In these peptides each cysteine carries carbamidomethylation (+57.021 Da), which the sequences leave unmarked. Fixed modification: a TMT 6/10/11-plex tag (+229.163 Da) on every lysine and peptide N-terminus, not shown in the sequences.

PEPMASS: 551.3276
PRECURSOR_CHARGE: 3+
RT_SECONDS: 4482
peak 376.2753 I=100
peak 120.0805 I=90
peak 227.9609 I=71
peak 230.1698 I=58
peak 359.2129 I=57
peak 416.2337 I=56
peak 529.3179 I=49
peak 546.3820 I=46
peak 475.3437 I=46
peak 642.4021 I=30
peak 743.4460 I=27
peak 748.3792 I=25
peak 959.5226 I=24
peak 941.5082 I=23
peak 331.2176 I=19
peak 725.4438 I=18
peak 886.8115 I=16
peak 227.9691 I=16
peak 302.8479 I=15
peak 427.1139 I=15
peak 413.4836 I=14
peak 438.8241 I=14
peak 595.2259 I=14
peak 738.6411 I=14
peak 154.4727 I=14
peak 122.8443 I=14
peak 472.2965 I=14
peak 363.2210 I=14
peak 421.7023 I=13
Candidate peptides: {"ELGITESFAVK": 0.99}
Theoretical neutral mass: 1650.9598 Da
Bonds covered: 9 of 10
From protein: T-complex protein 1 subunit beta (CCT2, Q9W392)
Peak annotations: 120.0805 imm(F); 230.1698 intact tag; 331.2176 a1; 359.2129 b1; 376.2753 y1; 472.2965 b2; 475.3437 y2; 529.3179 b3; 546.3820 y3; 642.4021 b4; 725.4438 b5-H2O; 743.4460 b5; 941.5082 b7-H2O; 959.5226 b7

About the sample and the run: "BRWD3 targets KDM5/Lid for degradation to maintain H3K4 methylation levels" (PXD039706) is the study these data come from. Source species: Drosophila melanogaster. The study asks how the Cul4-DDB1 substrate receptor BRWD3 controls H3K4 methylation in Drosophila. Anti-HA immunoprecipitates from embryos expressing BRWD3-HA and from Oregon-R control embryos (three biological replicates each) were TMT-labelled, pooled and analysed together to find BRWD3 interactors. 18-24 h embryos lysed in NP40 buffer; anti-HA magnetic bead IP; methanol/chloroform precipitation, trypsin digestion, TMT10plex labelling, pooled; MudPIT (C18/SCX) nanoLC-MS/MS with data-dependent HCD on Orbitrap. The sample: material: embryos; time: 18-24 h after egg laying; extract: anti-HA immunoprecipitation; mixed conditions: BRWD3-HA IP and Oregon-R control IP, 3 replicates each. Digestion protease: trypsin. Recorded with HCD fragmentation (instrument: Orbitrap Fusion).